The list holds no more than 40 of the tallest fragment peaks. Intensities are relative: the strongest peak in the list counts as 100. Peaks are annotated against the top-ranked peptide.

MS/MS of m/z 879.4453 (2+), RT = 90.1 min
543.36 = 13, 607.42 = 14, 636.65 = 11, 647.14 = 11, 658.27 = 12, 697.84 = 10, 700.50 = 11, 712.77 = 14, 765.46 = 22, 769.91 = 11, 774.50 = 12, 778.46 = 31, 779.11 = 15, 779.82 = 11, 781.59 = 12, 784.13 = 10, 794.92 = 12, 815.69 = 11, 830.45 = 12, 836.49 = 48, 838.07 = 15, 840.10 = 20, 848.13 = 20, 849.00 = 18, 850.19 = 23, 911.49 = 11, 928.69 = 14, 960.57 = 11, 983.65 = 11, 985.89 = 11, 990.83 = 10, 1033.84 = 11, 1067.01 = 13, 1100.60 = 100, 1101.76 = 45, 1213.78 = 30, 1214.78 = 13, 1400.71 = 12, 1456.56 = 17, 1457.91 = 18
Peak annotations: 607.42 [y_5]; 765.46 [y_7]; 928.69 [y_8]; 1100.60 [y_10]; 1213.78 [y_11]; 700.50 [y_13++]; 1456.56 [y_14]; 778.46 [y_15++]; 658.27 [b_7]; 830.45 [b_9]; 911.49 [y_8-NH3]; 1101.76 [y_10 13C]; 1214.78 [y_11 13C]
Possible sequences:
#1 MAVGGELN(+0.98)GYSAALLYK	very strong, 98%
Modified residues: deamidation on N8
Chemical formula: C79H124N18O25S
Error: +3.1 ppm
Share of listed intensity explained: 46%
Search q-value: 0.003

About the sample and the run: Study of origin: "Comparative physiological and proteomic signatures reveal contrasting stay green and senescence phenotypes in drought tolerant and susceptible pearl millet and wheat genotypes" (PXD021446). Species listed for the study: Triticum aestivum and [Pennisetum] glaucum subsp. monodii. SDS/phenol protein extraction, SDS-PAGE pre-fractionation, in-gel trypsin digestion; 1 µg peptides on EASY-Spray C18 50 cm column, 90 min gradient, nESI-MS/MS on LTQ Orbitrap Elite, top-20 CID data-dependent acquisition; NSAF label-free quantification. Recorded for this sample: extract: total protein, SDS-PAGE pre-fractionated, in-gel tryptic digest. The peptides result from digestion with trypsin. For these measurements the instrument was LTQ Orbitrap Elite and fragmentation was done by CID. Low-resolution MS/MS; allow 0.5 m/z on fragment masses.